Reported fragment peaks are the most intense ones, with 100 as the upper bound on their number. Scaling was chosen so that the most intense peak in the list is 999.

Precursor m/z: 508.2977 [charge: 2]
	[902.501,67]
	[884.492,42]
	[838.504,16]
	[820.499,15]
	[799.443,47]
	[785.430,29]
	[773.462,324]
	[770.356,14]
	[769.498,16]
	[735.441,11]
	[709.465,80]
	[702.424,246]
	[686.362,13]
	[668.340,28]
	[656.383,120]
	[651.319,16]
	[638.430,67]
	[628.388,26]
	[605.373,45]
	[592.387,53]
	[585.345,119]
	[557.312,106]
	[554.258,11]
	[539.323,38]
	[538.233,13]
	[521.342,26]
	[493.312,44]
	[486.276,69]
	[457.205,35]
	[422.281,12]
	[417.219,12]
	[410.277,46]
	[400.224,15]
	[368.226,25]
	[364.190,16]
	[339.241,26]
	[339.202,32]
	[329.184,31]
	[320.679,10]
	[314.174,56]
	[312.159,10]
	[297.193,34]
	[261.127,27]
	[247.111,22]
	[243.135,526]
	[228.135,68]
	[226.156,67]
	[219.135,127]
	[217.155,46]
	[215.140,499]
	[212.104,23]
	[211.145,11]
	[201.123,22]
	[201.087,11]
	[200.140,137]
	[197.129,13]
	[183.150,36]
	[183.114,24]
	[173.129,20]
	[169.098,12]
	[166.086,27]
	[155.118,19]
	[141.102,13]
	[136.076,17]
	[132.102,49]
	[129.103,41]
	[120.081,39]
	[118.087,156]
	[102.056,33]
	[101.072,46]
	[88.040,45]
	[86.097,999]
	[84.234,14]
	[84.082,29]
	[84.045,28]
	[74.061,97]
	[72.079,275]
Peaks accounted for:
| m/z | ion |
|---|---|
| 72.079 | Imm-V |
| 84.045 | Imm-E-H2O |
| 84.082 | Imm-K-NH3 |
| 86.097 | Imm-L/I |
| 102.056 | Imm-E |
| 118.087 | y1+ |
| 141.102 | int. AP-CO |
| 169.098 | int. AP |
| 201.087 | int. EA |
| 215.140 | a2+ |
| 217.155 | y2+ |
| 226.156 | int. PK |
| 243.135 | b2+ |
| 247.111 | int. M(+15.99)V |
| 261.127 | int. LM(+15.99) |
| 297.193 | int. APK |
| 314.174 | b3+ |
| 339.241 | int. PKL |
| 364.190 | y3+ |
| 400.224 | b7++ |
| 410.277 | int. APKL |
| 486.276 | int. PKLM(+15.99) |
| 539.323 | b5+ |
| 585.345 | int. PKLM(+15.99)V |
| 605.373 | y5+ |
| 638.430 | y6-CH4SO+ |
| 702.424 | y6+ |
| 709.465 | y7-CH4SO+ |
| 735.441 | b7-CH4SO+ |
| 773.462 | y7+ |
| 799.443 | b7+ |
| 838.504 | y8-CH4SO+ |
| 884.492 | y8-H2O+ |
| 902.501 | y8+ |
Matches: {"IEAPKLM(+15.99)VV": "confident"}
PTMs: oxidation on M7
Elemental formula: C46H82N10O13S
Precursor error: +2.5 ppm
Matched intensity: 72%
Bond coverage: 8 of 8
Precursor neutral mass: 1014.581 Da

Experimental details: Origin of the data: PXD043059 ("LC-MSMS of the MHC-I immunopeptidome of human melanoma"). Derived from Homo sapiens. Recorded for this sample: extract: MHC class I immunoprecipitated peptides. The experiment did not involve protease digestion of the sample. Acquisition instrument: orbitrap.